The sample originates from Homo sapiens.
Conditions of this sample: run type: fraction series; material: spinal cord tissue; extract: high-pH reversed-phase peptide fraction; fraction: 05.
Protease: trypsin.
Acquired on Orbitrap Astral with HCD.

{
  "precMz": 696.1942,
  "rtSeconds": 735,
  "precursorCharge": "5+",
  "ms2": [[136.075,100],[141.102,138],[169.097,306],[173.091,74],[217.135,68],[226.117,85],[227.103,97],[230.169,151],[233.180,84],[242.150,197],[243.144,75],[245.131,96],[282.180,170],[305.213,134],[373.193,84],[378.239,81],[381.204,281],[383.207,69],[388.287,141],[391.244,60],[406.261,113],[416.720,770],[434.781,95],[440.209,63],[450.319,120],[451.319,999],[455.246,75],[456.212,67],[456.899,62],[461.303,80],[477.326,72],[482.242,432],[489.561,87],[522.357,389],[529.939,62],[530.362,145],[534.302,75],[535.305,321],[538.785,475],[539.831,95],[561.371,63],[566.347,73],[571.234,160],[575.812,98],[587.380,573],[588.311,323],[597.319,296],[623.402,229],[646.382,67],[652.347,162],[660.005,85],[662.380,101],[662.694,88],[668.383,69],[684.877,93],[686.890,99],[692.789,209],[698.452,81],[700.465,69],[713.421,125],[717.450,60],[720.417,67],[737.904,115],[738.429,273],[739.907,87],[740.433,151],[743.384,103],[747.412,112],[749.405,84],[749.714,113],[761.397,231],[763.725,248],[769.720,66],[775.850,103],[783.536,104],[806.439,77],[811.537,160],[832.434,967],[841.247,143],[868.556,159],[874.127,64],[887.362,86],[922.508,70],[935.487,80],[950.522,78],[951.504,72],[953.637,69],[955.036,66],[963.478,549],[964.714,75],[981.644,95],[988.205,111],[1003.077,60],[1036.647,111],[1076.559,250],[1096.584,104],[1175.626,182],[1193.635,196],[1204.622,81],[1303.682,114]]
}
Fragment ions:
- y1, 451.32
- y2, 522.36
- y3, 623.40
- y4, 738.43
- y8, 1096.58
- y9, 1193.64
- y9++, 597.32
- y12++, 737.90
- b1, 406.26
- b2, 535.31
- b4, 761.40
- b5, 832.43
- b6, 963.48
- b7, 1076.56
- b8, 1204.62
- b9, 1303.68
- y4-H2O, 720.42
- y9-H2O, 1175.63
- y9-H2O++, 588.31
- b4-H2O, 743.38
- precursor-NH3^5, 692.79
- internal PAG, 226.12
- internal PAL, 282.18
- internal PAGTED, 571.23
- internal GPK(tmtpro), 587.38
- internal PK(tmtpro)PA, 698.45
- internal LGPK(tmtpro), 700.47
- internal PK(tmtpro)PAL, 811.54
- intact tag, 305.21
Best match: (tmtpro)-TEPEAMLQVLGPK(tmtpro)PALPAGTEDTAK(tmtpro) [very high, 99%]
Precursor mass error: -2.1 ppm
Cleavages seen: 15 of 24
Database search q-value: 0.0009
Source protein: Gelsolin (GSN, P06396)
Neutral mass: 3475.935 Da
Specificity: one end was not made by the enzyme
Stretches of unproven order: P3-E4, L10-K13, P14-L16, A18-E21